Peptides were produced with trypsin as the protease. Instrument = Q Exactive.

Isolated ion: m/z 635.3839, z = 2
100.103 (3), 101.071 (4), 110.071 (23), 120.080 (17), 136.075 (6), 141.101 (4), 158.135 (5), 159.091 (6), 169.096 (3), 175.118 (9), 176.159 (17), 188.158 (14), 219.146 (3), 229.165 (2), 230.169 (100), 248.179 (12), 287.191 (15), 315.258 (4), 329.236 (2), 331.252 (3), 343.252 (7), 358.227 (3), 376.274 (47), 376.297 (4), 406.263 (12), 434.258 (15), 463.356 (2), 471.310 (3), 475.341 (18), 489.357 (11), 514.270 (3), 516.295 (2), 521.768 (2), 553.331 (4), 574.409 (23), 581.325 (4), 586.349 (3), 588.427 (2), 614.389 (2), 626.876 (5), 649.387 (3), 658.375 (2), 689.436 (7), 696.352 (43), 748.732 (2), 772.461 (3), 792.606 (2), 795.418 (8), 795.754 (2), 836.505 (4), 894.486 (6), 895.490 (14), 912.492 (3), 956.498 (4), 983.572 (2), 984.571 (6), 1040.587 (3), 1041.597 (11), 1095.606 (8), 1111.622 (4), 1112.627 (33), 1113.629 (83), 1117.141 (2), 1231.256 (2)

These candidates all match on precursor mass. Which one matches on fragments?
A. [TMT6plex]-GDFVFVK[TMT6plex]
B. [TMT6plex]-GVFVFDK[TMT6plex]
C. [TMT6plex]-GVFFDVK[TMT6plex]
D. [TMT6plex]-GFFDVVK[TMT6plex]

D fits best. For the b and y ions, the match counts are 6 for A, 4 for B, 6 for C and 12 for D.

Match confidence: very high, 99%
Fragment assignments:
intact tag: 230.169
y1: 376.274
b4: 696.352
y3: 574.409
y2: 475.341
Imm-F: 120.080
b2: 434.258
b1: 287.191
a2: 406.263
b5: 795.418
y4: 689.436
b6: 894.486
y5: 836.505
a3: 553.331
b3: 581.325
y6: 983.572